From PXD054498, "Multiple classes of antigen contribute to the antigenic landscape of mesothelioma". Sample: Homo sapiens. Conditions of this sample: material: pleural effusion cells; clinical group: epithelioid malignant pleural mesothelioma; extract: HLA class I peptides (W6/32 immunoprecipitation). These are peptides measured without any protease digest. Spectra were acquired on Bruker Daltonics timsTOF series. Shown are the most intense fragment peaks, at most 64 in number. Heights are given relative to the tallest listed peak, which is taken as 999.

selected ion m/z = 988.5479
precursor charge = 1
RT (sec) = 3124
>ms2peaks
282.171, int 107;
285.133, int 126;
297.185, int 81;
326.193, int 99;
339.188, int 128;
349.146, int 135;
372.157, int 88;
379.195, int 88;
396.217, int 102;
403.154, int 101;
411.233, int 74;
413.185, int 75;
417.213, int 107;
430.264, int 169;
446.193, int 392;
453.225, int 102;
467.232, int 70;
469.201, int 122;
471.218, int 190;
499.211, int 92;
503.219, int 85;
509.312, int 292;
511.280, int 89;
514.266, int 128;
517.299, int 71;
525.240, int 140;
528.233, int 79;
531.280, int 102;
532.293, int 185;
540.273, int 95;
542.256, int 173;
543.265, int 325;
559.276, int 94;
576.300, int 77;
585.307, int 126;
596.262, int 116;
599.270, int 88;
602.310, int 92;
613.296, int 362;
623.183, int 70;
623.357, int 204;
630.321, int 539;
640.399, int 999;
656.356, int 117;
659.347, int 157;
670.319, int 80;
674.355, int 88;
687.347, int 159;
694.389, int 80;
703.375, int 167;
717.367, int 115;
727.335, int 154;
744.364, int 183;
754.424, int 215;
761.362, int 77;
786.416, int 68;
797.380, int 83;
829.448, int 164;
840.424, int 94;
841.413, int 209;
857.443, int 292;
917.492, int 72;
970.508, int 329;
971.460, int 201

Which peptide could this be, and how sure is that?
1. AYNPLAGGLL 0.99

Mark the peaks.
349.146 b3, 396.217 NPLA internal, 430.264 y5, 446.193 b4, 531.280 a5, 542.256 b5-17, 559.276 b5, 613.296 b6-17, 630.321 b6, 640.399 y7, 659.347 a7, 670.319 b7-17, 687.347 b7, 727.335 b8-17, 744.364 b8, 754.424 y8, 829.448 a9, 840.424 b9-17, 857.443 b9, 917.492 y9, 970.508 prec-18

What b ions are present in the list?
b3, b4, b5, b6, b7, b8 and b9.